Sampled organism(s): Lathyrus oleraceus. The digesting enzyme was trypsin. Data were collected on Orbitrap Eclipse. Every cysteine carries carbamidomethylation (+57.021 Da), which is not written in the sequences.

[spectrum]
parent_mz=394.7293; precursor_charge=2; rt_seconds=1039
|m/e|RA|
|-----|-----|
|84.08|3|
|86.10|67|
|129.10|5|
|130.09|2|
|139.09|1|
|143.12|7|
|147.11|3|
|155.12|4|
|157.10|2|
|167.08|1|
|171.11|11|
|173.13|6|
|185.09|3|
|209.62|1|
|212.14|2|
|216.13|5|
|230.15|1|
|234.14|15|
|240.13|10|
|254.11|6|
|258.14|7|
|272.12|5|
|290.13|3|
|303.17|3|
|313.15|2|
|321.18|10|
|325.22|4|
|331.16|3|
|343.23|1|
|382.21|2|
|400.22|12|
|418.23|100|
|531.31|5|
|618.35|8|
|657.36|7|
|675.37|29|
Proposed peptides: {"LGSIPSSK": "99%"}
PTMs: none; Elemental formula: C34H61N9O12; Calculated monoisotopic mass: 787.4440 Da; Precursor error: +0.1 ppm; Matched intensity: 92%; Bonds covered: 7 of 7; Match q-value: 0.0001; Taxon: Pisum sativum; Measured neutral mass: 787.444 Da; Residues the ladder does not order: none
Peak annotations:
y(1)+ 147.11
y(2)+ 234.14
y(3)+ 321.18
y(4)+ 418.23
y(4)++ 209.62
y(5)+ 531.31
y(6)+ 618.35
y(7)+ 675.37
b(2)+ 171.11
b(3)+ 258.14
y(1)-H2O+ 129.10
y(1)-NH3+ 130.09
y(2)-H2O+ 216.13
y(3)-H2O+ 303.17
y(4)-H2O+ 400.22
y(7)-H2O+ 657.36
b(3)-H2O+ 240.13
a(2)+ 143.12
a(3)+ 230.15
internal PS-CO 157.10
internal PS-H2O 167.08
internal PS 185.09
internal PSS-H2O 254.11
internal PSS 272.12
imm. K-NH3 84.08
imm. L/I 86.10